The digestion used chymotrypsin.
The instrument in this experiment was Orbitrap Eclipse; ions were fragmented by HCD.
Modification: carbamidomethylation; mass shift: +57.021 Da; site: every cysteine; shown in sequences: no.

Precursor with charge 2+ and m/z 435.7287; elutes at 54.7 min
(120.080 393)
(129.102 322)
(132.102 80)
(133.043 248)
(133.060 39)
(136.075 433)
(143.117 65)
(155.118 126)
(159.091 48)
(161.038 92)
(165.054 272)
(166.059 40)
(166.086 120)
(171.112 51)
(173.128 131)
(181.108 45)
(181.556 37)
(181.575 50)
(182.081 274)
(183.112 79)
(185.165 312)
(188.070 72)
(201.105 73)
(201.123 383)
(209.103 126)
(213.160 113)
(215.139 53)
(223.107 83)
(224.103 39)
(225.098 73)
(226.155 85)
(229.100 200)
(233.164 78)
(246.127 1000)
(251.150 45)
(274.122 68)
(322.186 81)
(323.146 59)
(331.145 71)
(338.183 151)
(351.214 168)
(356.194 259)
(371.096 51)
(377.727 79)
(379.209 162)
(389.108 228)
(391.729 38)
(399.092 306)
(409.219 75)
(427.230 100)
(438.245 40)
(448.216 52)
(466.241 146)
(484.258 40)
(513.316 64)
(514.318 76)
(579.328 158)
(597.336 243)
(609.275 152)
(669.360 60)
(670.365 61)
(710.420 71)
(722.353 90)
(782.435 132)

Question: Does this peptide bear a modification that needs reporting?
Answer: No, there is none to report.

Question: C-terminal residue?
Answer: The residue is leucine or isoleucine (L/I).

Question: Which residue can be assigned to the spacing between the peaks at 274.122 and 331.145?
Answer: The difference is 57.023, which corresponds to glycine (G), residue mass 57.021.

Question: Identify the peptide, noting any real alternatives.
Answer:
1) CLGLAHSL: very high, 99%

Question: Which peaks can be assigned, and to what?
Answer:
132.10,y1
356.19,y3
427.23,y4
597.34,y6
710.42,y7
274.12,b2
331.15,b3
201.12,y2-H2O
338.18,y3-H2O
409.22,y4-H2O
579.33,y6-H2O
133.04,a1
246.13,a2
322.19,int. LAH
379.21,int. GLAH

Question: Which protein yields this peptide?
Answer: Nucleolar protein 58 (NOP58, Q9Y2X3), residues 139 to 146.

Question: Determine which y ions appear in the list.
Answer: y1, y3, y4, y6 and y7.

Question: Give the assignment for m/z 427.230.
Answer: Assignment for m/z 427.230: y4, i.e. the last 4 residues (AHSL), charge 1+.